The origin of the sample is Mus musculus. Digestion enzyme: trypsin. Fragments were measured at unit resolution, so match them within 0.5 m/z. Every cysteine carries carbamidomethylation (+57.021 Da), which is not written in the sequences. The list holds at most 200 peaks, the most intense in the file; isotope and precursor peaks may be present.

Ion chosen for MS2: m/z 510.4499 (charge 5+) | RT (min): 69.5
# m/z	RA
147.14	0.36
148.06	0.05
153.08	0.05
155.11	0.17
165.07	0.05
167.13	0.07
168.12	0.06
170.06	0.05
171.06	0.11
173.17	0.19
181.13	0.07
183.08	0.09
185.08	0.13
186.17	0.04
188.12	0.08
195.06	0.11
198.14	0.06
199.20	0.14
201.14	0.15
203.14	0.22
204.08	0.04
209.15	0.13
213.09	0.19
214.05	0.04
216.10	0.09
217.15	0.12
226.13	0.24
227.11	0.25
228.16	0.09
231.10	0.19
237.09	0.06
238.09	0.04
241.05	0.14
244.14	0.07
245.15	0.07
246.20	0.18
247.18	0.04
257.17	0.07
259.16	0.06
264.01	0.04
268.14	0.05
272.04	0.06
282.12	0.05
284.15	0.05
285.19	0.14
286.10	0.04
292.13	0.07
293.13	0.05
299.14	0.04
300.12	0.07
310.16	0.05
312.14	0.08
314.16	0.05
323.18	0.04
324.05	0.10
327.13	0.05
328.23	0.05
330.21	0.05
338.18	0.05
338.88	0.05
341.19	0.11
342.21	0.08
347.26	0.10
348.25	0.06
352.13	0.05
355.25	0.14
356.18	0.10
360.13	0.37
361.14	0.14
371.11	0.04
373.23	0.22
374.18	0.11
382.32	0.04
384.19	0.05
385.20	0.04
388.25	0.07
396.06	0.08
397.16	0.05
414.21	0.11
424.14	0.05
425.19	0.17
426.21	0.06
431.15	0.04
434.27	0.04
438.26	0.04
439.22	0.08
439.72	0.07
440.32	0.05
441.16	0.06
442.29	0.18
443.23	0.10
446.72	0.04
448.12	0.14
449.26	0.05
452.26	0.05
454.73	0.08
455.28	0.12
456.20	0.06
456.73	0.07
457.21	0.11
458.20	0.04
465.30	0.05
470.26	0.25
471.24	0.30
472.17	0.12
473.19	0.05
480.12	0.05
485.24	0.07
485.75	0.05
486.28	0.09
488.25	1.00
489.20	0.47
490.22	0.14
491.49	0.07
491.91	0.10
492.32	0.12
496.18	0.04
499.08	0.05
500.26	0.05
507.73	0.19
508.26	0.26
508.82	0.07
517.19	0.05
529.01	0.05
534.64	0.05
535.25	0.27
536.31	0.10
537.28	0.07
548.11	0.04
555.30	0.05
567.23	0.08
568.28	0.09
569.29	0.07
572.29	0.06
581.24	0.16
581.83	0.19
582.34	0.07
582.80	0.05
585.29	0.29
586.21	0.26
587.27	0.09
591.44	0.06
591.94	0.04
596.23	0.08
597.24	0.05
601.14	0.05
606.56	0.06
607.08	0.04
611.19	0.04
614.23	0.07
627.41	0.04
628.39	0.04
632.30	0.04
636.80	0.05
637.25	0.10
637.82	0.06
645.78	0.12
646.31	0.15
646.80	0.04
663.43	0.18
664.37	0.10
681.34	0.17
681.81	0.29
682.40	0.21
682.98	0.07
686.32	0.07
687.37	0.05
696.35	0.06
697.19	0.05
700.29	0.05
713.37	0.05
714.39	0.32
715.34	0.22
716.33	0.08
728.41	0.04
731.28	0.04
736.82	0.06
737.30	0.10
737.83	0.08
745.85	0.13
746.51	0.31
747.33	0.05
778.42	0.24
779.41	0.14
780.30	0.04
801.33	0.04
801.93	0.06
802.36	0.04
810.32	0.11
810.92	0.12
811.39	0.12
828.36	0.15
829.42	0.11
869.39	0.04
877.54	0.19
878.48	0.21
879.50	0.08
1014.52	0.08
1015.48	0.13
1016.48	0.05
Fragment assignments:
  147.14 y1 +K
  246.20 y2 +V
  347.26 y3 +T
  535.25 y5 +ST
  663.43 y6 +K
  778.42 y7 +D
  877.54 y8 +V
  1014.52 y9 +H
  645.78 y11 2+ +EF
  681.34 y12 2+ +A
  745.85 y13 2+ +E
  226.13 b2 +KP
  373.23 b3 +F
  488.25 b4 +D
  585.29 b5 +P
  714.39 b6 +E
  828.36 b7 +N
  209.15 b2-NH3
  355.25 b3-H2O
  470.26 b4-H2O
  471.24 b4-NH3
  568.28 b5-NH3
  811.39 b7-NH3
  810.32 y14 2+ or b7-H2O
  472.17 b4-NH3 isotope
  536.31 y5 isotope
  664.37 y6 isotope
  779.41 y7 isotope
Best hit: KPFDPENTEEAEFHVDKSTTVK [0.99]
Modifications: none
Chemical formula: C112H170N28O40
Calculated mass: 2547.2129 Da
Cleavages seen: 17 of 21
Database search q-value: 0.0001
Organism: Mus musculus
Order not fixed by the main ion series: K1-P2, T8-E9, E12-F13, S18-T19